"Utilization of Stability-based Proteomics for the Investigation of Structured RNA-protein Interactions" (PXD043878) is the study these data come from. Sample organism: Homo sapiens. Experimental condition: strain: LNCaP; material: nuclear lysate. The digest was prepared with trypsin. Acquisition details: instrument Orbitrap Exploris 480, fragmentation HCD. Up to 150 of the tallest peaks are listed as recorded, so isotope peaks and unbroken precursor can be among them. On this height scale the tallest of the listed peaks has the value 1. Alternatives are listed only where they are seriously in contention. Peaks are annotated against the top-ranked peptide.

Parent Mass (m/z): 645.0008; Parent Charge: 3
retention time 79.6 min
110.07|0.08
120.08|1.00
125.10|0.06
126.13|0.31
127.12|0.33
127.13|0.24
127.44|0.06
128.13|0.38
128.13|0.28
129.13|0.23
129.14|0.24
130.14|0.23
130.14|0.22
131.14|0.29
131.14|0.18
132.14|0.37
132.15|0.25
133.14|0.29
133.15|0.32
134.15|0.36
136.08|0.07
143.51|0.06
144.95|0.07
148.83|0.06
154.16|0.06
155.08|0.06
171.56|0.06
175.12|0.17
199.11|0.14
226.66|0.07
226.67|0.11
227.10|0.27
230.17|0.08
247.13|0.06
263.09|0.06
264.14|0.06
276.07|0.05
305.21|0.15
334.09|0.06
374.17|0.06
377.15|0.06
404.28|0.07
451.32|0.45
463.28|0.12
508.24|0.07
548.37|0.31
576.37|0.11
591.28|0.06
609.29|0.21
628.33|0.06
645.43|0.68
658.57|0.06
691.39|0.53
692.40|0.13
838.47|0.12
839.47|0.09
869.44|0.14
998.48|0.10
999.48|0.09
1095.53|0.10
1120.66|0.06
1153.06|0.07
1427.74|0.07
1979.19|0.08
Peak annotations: {"120.08": "Imm-F", "691.39": "b4", "128.13": "reporter ion", "132.14": "reporter ion", "134.15": "reporter ion", "127.12": "reporter ion", "133.15": "reporter ion", "126.13": "reporter ion", "548.37": "a3", "133.14": "reporter ion", "131.14": "reporter ion", "128.13": "reporter ion", "227.10": "internal PE", "132.15": "reporter ion", "127.13": "reporter ion", "129.14": "reporter ion", "130.14": "reporter ion", "129.13": "reporter ion", "130.14": "reporter ion", "609.29": "y5", "131.14": "reporter ion", "175.12": "y1", "305.21": "whole tag", "199.11": "internal PE-CO", "869.44": "y7", "692.40": "b4 13C", "838.47": "b5", "463.28": "b2", "576.37": "b3", "1095.53": "y9", "998.48": "y8", "839.47": "b5 13C", "999.48": "y8 13C", "508.24": "y4", "263.09": "internal MM", "591.28": "y5-H2O", "374.17": "internal FPE"}
Best candidate: [TMTpro]-GTIDFPEFLTMMAR
Conf.: 99%
Alternative assignments: n/a
PTMs: a TMTpro tag on the N-terminus
Calculated monoisotopic mass: 1931.9810 Da
Precursor mass error: -0.2 ppm
Bond coverage: 9 of 13
Taxon: Homo sapiens
Cleavage: one end was not made by the enzyme
Stretches of unproven order: G1-T2, F8-L9, M11-A13